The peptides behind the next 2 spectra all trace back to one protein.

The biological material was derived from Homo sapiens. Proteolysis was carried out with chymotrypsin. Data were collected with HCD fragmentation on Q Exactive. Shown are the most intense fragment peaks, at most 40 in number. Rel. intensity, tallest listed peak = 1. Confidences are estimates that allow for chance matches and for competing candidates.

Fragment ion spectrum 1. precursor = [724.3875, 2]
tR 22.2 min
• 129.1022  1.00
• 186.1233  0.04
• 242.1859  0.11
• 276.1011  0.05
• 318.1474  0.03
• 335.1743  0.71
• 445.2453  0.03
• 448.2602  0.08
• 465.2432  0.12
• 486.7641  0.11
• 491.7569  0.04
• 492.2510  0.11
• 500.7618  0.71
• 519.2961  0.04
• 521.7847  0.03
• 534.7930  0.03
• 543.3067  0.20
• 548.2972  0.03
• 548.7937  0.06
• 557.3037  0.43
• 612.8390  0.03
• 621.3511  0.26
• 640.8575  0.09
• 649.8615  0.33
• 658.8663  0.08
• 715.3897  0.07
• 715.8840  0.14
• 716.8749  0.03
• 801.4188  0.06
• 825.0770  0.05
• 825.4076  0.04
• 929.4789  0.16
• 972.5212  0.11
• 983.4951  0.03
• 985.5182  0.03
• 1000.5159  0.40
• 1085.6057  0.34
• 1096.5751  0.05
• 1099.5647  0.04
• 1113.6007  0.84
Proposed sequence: KNTRETAQAIKGM 0.99
What each peak is: 335.17 y(3) +KGM, 448.26 y(4) +I, 519.30 y(5) +A, 801.42 b(7), 929.48 b(8) +Q, 465.24 b(8)^2, 1000.52 b(9) +A, 500.76 b(9)^2, 1113.60 b(10) +I, 557.30 b(10)^2, 621.35 b(11)^2 +K, 649.86 b(12)^2 +G, 318.15 y(3)-17, 983.50 b(9)-17, 491.76 b(9)-18^2, 492.25 b(9)-17^2, 1096.58 b(10)-17, 548.30 b(10)-18^2, 548.79 b(10)-17^2, 612.84 b(11)-17^2, 640.86 b(12)-18^2, 972.52 a(9), 1085.61 a(10), 186.12 KG internal, 242.19 IK internal

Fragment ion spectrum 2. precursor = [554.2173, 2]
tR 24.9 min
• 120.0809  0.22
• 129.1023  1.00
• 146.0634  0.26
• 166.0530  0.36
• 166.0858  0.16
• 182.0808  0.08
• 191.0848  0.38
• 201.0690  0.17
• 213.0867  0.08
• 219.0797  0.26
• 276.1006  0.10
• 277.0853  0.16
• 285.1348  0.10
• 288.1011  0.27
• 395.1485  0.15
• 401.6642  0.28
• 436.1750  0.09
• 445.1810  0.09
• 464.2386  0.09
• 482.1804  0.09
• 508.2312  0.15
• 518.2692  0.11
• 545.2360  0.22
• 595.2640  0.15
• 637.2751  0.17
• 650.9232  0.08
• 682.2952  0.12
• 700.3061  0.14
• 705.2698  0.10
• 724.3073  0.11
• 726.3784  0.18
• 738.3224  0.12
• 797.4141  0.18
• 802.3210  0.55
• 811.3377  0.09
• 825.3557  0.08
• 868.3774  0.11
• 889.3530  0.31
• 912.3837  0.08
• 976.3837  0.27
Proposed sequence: MSSPC[Carbamidomethyl]HIEM[Oxidation] 0.99
What each peak is: 166.05 y(1) +M[Oxidation], 545.24 y(4) +HIE, 705.27 y(5) +C[Carbamidomethyl], 802.32 y(6) +P, 401.66 y(6)^2, 889.35 y(7) +S, 445.18 y(7)^2, 976.38 y(8) +S, 219.08 b(2) +MS, 277.09 y(2)-18, 738.32 y(6)-64, 825.36 y(7)-64, 436.18 y(7)-18^2, 912.38 y(8)-64, 201.07 b(2)-18, 288.10 b(3)-18, 191.08 a(2), 395.15 PC[Carbamidomethyl]H internal, 482.18 SPC[Carbamidomethyl]H internal, 508.23 PC[Carbamidomethyl]HI internal, 637.28 PC[Carbamidomethyl]HIE internal

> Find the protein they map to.
Large ribosomal subunit protein uL22 (RPL17, P18621).

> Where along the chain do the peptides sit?
KNTRETAQAIKGM (27-39), MSSPCHIEM (140-148).

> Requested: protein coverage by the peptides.
12% coverage, from 22 of 184 residues.